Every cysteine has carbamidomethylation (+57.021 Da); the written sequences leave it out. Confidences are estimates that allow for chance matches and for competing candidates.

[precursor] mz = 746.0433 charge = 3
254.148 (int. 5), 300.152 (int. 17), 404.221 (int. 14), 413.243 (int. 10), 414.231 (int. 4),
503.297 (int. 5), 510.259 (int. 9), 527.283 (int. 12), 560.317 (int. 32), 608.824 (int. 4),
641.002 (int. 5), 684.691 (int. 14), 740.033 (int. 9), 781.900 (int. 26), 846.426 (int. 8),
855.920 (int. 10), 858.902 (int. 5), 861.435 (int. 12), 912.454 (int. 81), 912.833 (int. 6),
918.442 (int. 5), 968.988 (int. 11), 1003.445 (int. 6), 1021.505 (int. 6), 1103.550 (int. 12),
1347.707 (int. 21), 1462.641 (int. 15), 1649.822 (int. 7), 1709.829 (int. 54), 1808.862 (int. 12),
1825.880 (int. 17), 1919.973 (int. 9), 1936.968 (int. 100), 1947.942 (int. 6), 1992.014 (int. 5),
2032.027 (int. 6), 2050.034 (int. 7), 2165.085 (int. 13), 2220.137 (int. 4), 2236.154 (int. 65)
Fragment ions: y3 +TQR (404.221), y4 +V (503.297), y5 +G (560.317), y7 +DW (861.435), y9 +NK (1103.550), y10(2+) +L (608.824), y11 +M (1347.707), y13(2+) +TN (781.900), y14 +F (1709.829), y15(2+) +N (912.454), y16 +L (1936.968), y16(2+) (968.988), y17 +I (2050.034), y18 +D (2165.085), b3 +ADI (300.152), b4 +L (413.243), b5 +N (527.283), y14-H2O(2+) (846.426), y16-NH3 (1919.973), y17-H2O (2032.027), b5-NH3 (510.259), b9-NH3 (1003.445), b15-NH3(2+) (858.902), prec-H2O(3+) (740.033)
What it could be: {"ADILNFTNMLNKDWGVTQR": "very strong, 99%"}
PTMs: none; Monoisotopic mass: 2235.1106 Da; Error: -1.1 ppm; Explained intensity: 72%; Backbone bonds with an ion: 13 of 18; Protein's organism: Flavobacterium johnsoniae; Precursor neutral mass: 2235.108 Da; Order taken from the database: T7-N8, N11-K12, D13-W14, T17-R19

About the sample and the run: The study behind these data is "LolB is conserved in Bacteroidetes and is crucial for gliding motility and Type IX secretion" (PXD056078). The sample analysed here came from Flavobacterium johnsoniae. The digest was prepared with trypsin. Instrument used: timsTOF Pro.